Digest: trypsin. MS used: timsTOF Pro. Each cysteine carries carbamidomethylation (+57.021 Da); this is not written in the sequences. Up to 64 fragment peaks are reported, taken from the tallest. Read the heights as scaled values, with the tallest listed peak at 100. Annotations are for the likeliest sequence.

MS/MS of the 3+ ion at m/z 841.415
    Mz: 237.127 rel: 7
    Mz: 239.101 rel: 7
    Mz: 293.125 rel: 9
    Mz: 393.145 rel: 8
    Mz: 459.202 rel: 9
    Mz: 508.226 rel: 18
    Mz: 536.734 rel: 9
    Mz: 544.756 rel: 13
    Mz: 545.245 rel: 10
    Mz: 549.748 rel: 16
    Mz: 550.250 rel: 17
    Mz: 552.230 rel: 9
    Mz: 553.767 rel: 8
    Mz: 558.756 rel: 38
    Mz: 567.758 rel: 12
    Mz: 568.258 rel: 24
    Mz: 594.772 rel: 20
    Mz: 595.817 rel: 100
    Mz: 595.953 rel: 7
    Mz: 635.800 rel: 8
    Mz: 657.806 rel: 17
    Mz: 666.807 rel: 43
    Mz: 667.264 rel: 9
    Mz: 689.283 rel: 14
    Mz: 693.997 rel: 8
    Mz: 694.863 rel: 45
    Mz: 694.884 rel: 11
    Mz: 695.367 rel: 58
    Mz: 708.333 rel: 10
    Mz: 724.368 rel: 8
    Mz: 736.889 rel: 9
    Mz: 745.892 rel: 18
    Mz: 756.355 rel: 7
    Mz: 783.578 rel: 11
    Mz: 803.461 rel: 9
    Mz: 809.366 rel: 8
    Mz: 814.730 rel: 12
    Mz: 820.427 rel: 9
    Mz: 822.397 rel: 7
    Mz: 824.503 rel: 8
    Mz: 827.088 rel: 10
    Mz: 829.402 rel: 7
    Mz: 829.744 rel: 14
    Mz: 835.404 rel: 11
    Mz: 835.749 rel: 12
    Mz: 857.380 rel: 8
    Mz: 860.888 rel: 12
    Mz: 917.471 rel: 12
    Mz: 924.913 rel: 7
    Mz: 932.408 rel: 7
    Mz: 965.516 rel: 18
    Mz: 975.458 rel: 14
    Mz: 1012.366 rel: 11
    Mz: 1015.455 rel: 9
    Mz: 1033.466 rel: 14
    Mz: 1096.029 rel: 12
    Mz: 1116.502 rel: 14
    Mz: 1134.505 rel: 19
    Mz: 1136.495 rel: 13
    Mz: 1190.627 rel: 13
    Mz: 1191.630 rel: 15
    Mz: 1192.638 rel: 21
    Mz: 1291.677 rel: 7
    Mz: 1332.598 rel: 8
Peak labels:
y8: 965.516
y10 +PQ: 1190.627
y10++: 595.817
y11 +T: 1291.677
y12++ +P: 694.863
y17++: 917.471
b4: 459.202
b6 +TE: 689.283
b9 +SVG: 932.408
b10 +T: 1033.466
b11 +T: 1134.505
b11++: 567.758
b13 +PT: 1332.598
b13++: 666.807
b16++ +PQY: 860.888
b17++ +Q: 924.913
y13-NH3++: 736.889
b8-H2O: 857.380
b10-H2O: 1015.455
b10-H2O++: 508.226
b11-H2O: 1116.502
b11-H2O++: 558.756
b13-H2O++: 657.806
precursor-H2O+++: 835.404
precursor-NH3+++: 835.749
int PHTES: 552.230
y12++ M+1: 695.367
y10 M+1: 1191.630
y10 M+2: 1192.638
Proposed sequence: SHPHTESVGTTPTPQYQVIESVK
How sure: 90%
Mods: none
Monoisotopic mass: 2521.2449 Da
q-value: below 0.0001
Order taken from the database: S1-H4, T5-E6, S7-G9, P14-Q15, V18-K23